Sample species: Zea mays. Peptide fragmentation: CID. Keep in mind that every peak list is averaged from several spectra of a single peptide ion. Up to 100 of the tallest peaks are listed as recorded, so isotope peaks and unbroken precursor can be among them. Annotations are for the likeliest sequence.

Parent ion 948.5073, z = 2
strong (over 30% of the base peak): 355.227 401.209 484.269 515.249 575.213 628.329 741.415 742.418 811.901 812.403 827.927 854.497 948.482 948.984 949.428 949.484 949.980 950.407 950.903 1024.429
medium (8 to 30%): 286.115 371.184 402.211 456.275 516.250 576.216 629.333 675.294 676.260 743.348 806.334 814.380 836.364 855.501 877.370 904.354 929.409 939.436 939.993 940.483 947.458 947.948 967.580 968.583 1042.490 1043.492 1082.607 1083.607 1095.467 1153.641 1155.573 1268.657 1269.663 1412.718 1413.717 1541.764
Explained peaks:
* 355.227 = b4
* 401.209 = y3
* 402.211 = y3 isotope
* 456.275 = a5
* 484.269 = b5
* 515.249 = y4
* 516.250 = y4 isotope
* 741.415 = y6
* 742.418 = y6 isotope
* 743.348 = b8
* 814.380 = b9
* 827.927 = y15 2+
* 854.497 = y7
* 855.501 = y7 isotope
* 929.409 = b10
* 948.482 = p 2+
* 948.984 = p 2+ isotope
* 949.484 = p 2+ 2nd isotope
* 949.980 = p 2+ 3rd isotope
* 967.580 = y8
* 968.583 = y8 isotope
* 1042.490 = b11
* 1043.492 = b11 isotope
* 1082.607 = y9
* 1083.607 = y9 isotope
* 1153.641 = y10
* 1155.573 = b12
* 1268.657 = b13
* 1269.663 = b13 isotope
* 1412.718 = y13
* 1413.717 = y13 isotope
* 1541.764 = y14
Candidate: GAILEGSDADIIILNPER
Conf.: 99%
PTMs: none | Elemental formula: C82H138N22O29 | Monoisotopic mass: 1895.0000 Da | Bonds covered: 11 of 17 | Residues the ladder does not order: G1-I3, G6-D8, P16-R18